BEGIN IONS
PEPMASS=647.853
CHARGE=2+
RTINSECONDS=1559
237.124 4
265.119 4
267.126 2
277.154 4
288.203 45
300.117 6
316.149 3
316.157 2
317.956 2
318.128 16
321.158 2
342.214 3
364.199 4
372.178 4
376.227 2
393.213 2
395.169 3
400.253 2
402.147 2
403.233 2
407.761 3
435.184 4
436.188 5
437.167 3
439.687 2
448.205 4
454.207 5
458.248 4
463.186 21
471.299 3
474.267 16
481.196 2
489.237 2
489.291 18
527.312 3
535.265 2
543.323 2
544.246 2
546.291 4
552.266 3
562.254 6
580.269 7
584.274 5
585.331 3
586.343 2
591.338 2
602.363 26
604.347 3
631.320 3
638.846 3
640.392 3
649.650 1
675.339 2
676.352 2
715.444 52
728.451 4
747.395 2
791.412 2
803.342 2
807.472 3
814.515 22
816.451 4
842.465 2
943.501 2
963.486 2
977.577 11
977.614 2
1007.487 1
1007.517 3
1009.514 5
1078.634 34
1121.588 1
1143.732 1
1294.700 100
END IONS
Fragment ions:
TY-CO internal	237.124
TY internal	265.119
y2	288.203
b3-H2O	300.117
b3	318.128
y3	403.233
y7++	407.761
b4-H2O	463.186
y4	474.267
b4	481.196
y8++	489.291
a5	552.266
b5-H2O	562.254
b5	580.269
y5-NH3	585.331
y5	602.363
y10++	604.347
precursor-H2O++	638.846
b6-H2O	675.339
y6	715.444
y7	814.515
y8	977.577
b9	1007.517
y9	1078.634
precursor	1294.700
Ranked matches:
  SETYVLKADLR 99%
Theoretical neutral mass: 1293.6929 Da
Share of listed intensity explained: 76%
Backbone bonds with an ion: 9 of 10
Protein: Large ribosomal subunit protein bL25 (rplY, Q57BY2)
Residues: 2-12
Organism: Brucella abortus
Stretches of unproven order: L10-R11

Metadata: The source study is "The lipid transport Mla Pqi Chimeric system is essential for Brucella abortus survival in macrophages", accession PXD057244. Material from Brucella abortus was analysed. Sample details: material: cell lysate; extract: Strep-tag affinity pull-down of MpcA (MagStrep XT beads). Enzyme: trypsin. Acquired on timsTOF Pro.